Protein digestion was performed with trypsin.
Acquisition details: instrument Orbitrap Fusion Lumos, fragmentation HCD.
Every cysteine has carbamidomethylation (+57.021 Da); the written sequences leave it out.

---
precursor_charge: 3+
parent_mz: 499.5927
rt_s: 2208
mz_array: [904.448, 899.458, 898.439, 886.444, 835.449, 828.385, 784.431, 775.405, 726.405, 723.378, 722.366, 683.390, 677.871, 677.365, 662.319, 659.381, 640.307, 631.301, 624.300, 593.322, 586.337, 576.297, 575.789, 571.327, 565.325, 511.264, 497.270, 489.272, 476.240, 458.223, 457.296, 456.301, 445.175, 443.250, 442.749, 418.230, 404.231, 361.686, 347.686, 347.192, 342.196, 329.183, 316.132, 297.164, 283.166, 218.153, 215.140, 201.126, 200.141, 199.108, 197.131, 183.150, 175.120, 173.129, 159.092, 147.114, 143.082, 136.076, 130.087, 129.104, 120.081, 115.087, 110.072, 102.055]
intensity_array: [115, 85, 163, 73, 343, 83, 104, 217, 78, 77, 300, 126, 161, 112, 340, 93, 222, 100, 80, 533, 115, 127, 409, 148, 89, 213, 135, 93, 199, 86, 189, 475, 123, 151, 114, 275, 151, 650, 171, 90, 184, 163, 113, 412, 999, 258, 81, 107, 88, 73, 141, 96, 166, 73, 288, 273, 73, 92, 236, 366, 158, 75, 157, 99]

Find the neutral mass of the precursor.
With 1.00728 as the proton mass, (m/z − 1.00728) × 3 = 1495.756 Da.

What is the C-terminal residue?
Lysine, i.e. K.

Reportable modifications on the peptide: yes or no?
No modification to report.

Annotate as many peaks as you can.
{"imm. E": 102.055, "imm. H": 110.072, "y1-H2O": 129.104, "y1-NH3": 130.087, "y1": 147.114, "imm. W": 159.092, "y2-H2O": 200.141, "y2-NH3": 201.126, "y2": 218.153, "b5 2+": 297.164, "int. WE": 316.132, "y3-H2O": 329.183, "y3": 347.192, "b6 2+": 361.686, "b7 2+": 418.230, "int. WEE": 445.175, "y4-H2O": 458.223, "y4": 476.240, "b8 2+": 511.264, "a5": 565.325, "b9 2+": 575.789, "b5-NH3": 576.297, "b5": 593.322, "b10-H2O 2+": 631.301, "b10 2+": 640.307, "y5": 662.319, "b6": 722.366, "y6": 775.405, "b7": 835.449, "y7-H2O": 886.444, "y7": 904.448}

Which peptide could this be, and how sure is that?
1) IREGHELWEEAK, probability 99%

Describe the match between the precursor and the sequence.
The m/z calculates to 499.5879, so the error is +9.6 ppm.

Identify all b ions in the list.
b5, b6, b7, b8, b9 and b10.